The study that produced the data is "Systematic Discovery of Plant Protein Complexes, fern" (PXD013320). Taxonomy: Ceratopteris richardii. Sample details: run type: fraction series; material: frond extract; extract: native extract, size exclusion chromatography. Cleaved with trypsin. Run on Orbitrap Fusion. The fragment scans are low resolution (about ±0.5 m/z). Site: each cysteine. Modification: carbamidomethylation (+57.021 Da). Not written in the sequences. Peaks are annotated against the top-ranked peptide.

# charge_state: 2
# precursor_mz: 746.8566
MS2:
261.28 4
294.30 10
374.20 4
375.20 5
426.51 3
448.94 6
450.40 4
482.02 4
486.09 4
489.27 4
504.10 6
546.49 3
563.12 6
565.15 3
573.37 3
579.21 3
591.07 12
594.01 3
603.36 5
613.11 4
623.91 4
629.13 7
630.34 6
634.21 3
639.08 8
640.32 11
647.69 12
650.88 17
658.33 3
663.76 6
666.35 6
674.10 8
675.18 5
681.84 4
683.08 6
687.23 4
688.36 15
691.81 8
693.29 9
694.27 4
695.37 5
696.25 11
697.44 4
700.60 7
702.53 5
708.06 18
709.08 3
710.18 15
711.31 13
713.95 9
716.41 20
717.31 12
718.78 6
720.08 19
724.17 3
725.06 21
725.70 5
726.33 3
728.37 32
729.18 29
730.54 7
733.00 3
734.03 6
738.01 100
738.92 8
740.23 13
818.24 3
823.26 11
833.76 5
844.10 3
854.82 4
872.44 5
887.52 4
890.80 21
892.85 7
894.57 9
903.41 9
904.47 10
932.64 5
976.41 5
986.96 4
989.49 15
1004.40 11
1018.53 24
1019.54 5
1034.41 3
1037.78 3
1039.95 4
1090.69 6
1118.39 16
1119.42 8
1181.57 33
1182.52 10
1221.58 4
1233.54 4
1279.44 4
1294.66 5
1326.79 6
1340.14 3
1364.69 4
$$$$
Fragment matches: 261.28 -> y3, 375.20 -> y4, 603.36 -> y6, 740.23 -> y7, 903.41 -> y8, 1018.53 -> y9, 1181.57 -> y10, 1294.66 -> y11, 696.25 -> y12^2, 989.49 -> b8, 1118.39 -> b9, 639.08 -> y11-H2O^2, 294.30 -> b3-H2O, 872.44 -> b7-H2O, 738.01 -> parent-H2O^2, 1019.54 -> y9 isotope, 1119.42 -> b9 isotope, 1182.52 -> y10 isotope
Likeliest peptide: TPLYDYHVENGGK
Match confidence: very high, 99%
Mods: none
Formula: C67H97N17O22
Monoisotopic mass: 1491.6994 Da
Intensity explained: 32%
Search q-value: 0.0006
Taxon: Ceratopteris richardii
Measured neutral mass: 1491.699 Da